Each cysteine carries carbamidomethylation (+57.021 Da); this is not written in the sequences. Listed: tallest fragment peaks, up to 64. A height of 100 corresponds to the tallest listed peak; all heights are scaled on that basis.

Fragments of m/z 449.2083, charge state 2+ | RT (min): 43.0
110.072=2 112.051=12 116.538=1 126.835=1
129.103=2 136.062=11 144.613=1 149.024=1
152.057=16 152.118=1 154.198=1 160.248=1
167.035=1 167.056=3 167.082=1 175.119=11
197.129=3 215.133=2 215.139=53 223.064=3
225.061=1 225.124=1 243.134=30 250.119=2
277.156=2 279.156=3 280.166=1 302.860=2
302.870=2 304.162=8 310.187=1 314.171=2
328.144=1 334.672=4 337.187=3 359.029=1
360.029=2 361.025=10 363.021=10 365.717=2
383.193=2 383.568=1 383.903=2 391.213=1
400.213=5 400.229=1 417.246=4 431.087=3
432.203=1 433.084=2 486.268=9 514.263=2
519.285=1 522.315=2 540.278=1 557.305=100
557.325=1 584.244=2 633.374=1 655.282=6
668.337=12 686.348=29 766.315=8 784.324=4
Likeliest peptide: LEAS[Phospho]IER
Conf.: 0.50
Alternatives: IEAS[Phospho]LER, 0.50
Measured neutral mass: 896.402 Da
Interpreted peaks (best match):
ion	m/z
y1	175.119
a2	215.139
b2-H2O	225.124
b2	243.134
y5-H3PO4(2+)	279.156
y2	304.162
b3	314.171
y5(2+)	328.144
b4-H3PO4	383.193
y3	417.246
y4-H3PO4	486.268
y5-H3PO4	557.305
y4	584.244
y5	655.282
y6-H3PO4	686.348
y6-H2O	766.315
y6	784.324

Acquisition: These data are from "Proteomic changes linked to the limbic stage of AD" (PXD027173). Organism(s): Homo sapiens. Experimental condition: material: brain tissue, entorhinal cortex; clinical group: Alzheimer's disease (Braak stage III-IV); extract: Fe(III)-IMAC phosphopeptide enrichment. The sample was digested using trypsin. The fragmentation method was HCD, and the measurements were made on Q Exactive HF.